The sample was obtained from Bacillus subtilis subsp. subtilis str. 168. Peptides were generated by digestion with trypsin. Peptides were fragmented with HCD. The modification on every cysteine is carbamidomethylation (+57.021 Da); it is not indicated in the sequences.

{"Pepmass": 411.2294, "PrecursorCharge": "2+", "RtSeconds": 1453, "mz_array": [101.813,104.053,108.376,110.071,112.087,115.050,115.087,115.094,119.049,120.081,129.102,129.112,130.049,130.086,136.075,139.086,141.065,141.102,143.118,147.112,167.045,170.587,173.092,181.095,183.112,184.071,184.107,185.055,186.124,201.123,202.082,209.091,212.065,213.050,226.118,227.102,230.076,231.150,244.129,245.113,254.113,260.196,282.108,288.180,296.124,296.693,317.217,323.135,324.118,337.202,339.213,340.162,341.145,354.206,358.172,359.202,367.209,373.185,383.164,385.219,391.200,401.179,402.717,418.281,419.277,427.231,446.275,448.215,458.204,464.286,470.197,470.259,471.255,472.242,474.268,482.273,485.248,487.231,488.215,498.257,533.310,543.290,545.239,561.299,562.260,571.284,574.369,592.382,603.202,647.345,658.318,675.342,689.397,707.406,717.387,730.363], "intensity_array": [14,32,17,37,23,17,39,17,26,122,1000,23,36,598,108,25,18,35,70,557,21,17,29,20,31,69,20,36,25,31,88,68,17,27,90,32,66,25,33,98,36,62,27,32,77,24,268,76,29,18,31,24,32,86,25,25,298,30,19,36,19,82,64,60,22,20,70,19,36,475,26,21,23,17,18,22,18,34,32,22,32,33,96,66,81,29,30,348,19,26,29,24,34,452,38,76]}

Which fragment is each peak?
- y1 +K, 147.11
- y2 +I, 260.20
- y3 +G, 317.22
- y4 +F, 464.29
- y5 +K, 592.38
- y5^2+, 296.69
- y6 +D, 707.41
- y6^2+, 354.21
- b2 +ND, 230.08
- b3 +K, 358.17
- b5 +FG, 562.26
- b6 +I, 675.34
- y1-H2O, 129.10
- y1-NH3, 130.09
- y4-H2O, 446.28
- y5-NH3^2+, 288.18
- y6-H2O, 689.40
- b2-H2O, 212.07
- b2-NH3, 213.05
- b3-H2O, 340.16
- b3-NH3, 341.15
- b4-H2O, 487.23
- b4-NH3, 488.22
- b5-NH3, 545.24
- b6-NH3, 658.32
- a2, 202.08
- a6, 647.35
- parent-NH3^2+, 402.72
- int(DK), 244.13
- int(DKFG), 448.22
- immonium F, 120.08

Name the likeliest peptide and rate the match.
NDKFGIK - 0.99

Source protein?
Glyceraldehyde-3-phosphate dehydrogenase 1 (gapA, P09124), residues 165 to 171.

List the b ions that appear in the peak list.
b2, b3, b5 and b6.

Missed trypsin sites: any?
The count is 1, after K3.